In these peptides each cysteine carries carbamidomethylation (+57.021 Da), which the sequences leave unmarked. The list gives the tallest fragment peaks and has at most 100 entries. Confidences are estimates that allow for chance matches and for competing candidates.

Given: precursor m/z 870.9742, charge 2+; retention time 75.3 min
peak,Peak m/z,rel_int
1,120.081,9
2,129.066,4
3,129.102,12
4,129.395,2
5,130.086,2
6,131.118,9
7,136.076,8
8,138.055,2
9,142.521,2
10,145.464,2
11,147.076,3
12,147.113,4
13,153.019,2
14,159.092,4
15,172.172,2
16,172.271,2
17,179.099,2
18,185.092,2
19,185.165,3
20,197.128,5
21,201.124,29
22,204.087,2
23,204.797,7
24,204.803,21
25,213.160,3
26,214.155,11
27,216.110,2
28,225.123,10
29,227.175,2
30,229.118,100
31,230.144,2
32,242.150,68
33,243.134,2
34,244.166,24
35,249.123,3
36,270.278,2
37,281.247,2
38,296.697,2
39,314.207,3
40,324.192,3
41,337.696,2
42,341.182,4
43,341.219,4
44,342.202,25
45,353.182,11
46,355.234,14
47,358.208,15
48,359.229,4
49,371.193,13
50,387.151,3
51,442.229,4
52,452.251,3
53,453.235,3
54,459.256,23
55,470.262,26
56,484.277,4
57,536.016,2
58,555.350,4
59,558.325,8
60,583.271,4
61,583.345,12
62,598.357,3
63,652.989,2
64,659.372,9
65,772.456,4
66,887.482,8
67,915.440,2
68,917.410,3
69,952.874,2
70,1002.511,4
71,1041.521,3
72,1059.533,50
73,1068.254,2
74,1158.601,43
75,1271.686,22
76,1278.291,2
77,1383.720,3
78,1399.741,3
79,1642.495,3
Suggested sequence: VEIQIVGDDLTVTNPK
Reliability: 99%
Modifications: none | Chemical formula: C76H129N19O27 | Precursor mass error: +1.9 ppm | Matched intensity: 81% | Backbone bonds with an ion: 14 of 15 | Observed mass: 1739.934 Da | Residues whose order the peaks leave open: V1-E2
What each peak is:
229.118: b2
242.150: int IQ
1059.533: y10
1158.601: y11
201.124: a2
470.262: b4
342.202: b3
244.166: y2
459.256: y4
1271.686: y12
358.208: y3
355.234: int IQI
371.193: int EIQ
129.102: y1-H2O
583.345: b5
214.155: int IQ-CO
353.182: int EIQ-H2O
225.123: int EI-H2O
659.372: y6
558.325: y5
887.482: y8
341.182: y3-NH3
147.113: y1
555.350: a5
484.277: int EIQI
442.229: y4-NH3
772.456: y7
1002.511: y9
341.219: int QIV
452.251: b4-H2O
453.235: b4-NH3
185.165: int IV-CO
1399.741: y13
213.160: int IV
387.151: int VGDD
1041.521: y10-H2O
324.192: b3-H2O
314.207: a3
130.086: y1-NH3
243.134: int EI

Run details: Protease for the digest: trypsin. The peptides were measured on Q Exactive.